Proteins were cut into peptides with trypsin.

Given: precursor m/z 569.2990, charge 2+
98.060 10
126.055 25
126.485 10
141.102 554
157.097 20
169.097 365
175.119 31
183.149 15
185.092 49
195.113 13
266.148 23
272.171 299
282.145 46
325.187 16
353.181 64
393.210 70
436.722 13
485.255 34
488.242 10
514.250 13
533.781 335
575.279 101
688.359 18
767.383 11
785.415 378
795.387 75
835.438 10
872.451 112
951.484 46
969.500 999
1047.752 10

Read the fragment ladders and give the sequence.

Taking the precursor at m/z 569.2990 with its charge of 2+, we get a neutral mass of 1136.583 Da.

y ions: C-terminus first, starting mass water plus a proton (19.018):
y1 175.119: +156.101 = R
y2 272.171: +97.052 = P
y4 488.242: +216.071 = possibly D + T, or E + S (order not shown)
y5 575.279: +87.037 = S
y6 688.359: +113.080 = L/I
y7 785.415: +97.056 = P
y8 872.451: +87.036 = S
y9 969.500: +97.049 = P
From the last y ion to the whole peptide (MH+): 168.09 = possibly A + P (order not shown)

Reading from the N-terminal end, the b series starts at a proton (1.007):
b2 169.097: +168.090 = possibly A + P (order not shown)
b3 266.148: +97.051 = P
b4 353.181: +87.033 = S

So far the sequence reads [168.090 Da]PSPLS[216.071 Da]PR, with masses in place of the unread parts. Mass does not tell L from I, so L stands for either.

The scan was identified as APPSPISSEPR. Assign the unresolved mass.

AP accounts for the 168.090 gap (calc. 168.090).
SE accounts for the 216.071 gap (calc. 216.075).
The whole peptide comes to 1136.583 Da, against 1136.583 measured.

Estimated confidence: confident
Assigned peaks:
m/z 175.119: y1
m/z 272.171: y2
m/z 488.242: y4
m/z 575.279: y5
m/z 688.359: y6
m/z 785.415: y7
m/z 393.210: y7^2
m/z 872.451: y8
m/z 436.722: y8^2
m/z 969.500: y9
m/z 485.255: y9^2
m/z 533.781: y10^2
m/z 169.097: b2
m/z 266.148: b3
m/z 353.181: b4
m/z 951.484: y9-H2O
m/z 141.102: a2
m/z 325.187: a4
m/z 157.097: PS-CO internal
m/z 185.092: PS internal
m/z 195.113: PP internal
m/z 282.145: PPS internal
m/z 514.250: PISSE internal